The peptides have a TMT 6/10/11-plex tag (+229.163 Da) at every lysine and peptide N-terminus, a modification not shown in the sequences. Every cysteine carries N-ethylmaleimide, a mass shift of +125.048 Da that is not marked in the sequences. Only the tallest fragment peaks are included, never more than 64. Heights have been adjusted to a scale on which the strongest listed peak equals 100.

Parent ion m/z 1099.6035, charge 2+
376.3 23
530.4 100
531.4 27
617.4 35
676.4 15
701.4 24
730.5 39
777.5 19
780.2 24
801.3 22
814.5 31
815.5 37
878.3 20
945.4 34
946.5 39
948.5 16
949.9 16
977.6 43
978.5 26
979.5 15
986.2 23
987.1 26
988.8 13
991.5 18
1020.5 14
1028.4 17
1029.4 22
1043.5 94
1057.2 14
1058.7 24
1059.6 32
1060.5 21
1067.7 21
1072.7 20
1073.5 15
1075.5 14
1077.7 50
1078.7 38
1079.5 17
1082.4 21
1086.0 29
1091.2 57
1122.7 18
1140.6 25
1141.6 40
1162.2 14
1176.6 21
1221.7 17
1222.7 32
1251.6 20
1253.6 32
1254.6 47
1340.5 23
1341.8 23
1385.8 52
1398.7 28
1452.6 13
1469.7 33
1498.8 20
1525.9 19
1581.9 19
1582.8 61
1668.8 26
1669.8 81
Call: ACTALYYLSQLSPGK
ID confidence: 0.99
Mass error: +3.0 ppm; Explained intensity: 31%; Bond coverage: 10 of 14; Protein: Quinone oxidoreductase-like protein 1 (Cryzl1, Q921W4); Species: Mus musculus; Order not fixed by the main ion series: A1-C2, T3-A4, S9-Q10, P13-G14
Ions assigned: 376.3 (y1) | 530.4 (y3) | 617.4 (y4) | 730.5 (y5) | 1058.7 (y8) | 1221.7 (y9) | 1669.8 (y13) | 701.4 (b4) | 814.5 (b5) | 977.6 (b6) | 1140.6 (b7) | 1253.6 (b8) | 1581.9 (b11) | 1668.8 (b12) | 531.4 (y3 M+1) | 978.5 (b6 M+1)

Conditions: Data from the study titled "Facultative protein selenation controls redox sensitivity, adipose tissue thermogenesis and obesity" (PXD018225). Source organism: Mus musculus. Digestion enzyme: trypsin. The spectra come from LTQ Orbitrap Velos, and fragmentation was by CID. Low-resolution MS/MS; allow 0.5 m/z on fragment masses.